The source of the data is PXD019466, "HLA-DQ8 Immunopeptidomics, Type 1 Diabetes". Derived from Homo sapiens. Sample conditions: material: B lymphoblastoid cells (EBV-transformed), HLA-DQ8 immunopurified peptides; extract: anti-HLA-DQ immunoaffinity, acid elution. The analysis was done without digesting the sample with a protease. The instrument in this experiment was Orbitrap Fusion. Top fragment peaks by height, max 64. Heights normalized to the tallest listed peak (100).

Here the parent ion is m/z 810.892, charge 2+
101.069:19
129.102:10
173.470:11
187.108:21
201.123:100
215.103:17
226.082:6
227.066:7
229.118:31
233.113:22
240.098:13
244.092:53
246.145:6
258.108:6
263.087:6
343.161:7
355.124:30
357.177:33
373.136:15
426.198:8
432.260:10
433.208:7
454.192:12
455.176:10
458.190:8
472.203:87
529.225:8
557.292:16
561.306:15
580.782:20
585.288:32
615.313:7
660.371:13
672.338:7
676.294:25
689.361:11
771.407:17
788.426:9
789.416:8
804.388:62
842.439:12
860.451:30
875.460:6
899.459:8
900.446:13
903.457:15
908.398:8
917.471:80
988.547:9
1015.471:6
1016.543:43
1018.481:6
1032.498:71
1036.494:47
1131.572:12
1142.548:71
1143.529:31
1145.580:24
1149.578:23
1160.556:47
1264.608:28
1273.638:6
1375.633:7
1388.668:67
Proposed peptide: DIQDLKFGVEQDVD, secure
Explained intensity: 64%
Bond coverage: 11 of 13
Protein's organism: Homo sapiens
Stretches of unproven order: D1-I2, V13-D14
Annotated peaks:
101.069  Imm-Q
201.123  a2
215.103  y2-18
229.118  b2
233.113  y2
240.098  internal EQ-18
244.092  internal QD
258.108  internal EQ
343.161  internal QDV
355.124  internal EQD-18
357.177  b3
373.136  internal EQD
432.260  internal KFGV
433.208  internal FGVE
454.192  b4-18
455.176  b4-17
458.190  y4-18
472.203  b4
557.292  a5
585.288  b5
842.439  b7-18
860.451  b7
899.459  b8-18
900.446  b8-17
908.398  y8
917.471  b8
988.547  a9
1016.543  b9
1018.481  y9-18
1036.494  y9
1131.572  y10-18
1145.580  b10
1149.578  y10
1264.608  y11
1273.638  b11
1375.633  y12-17
1388.668  b12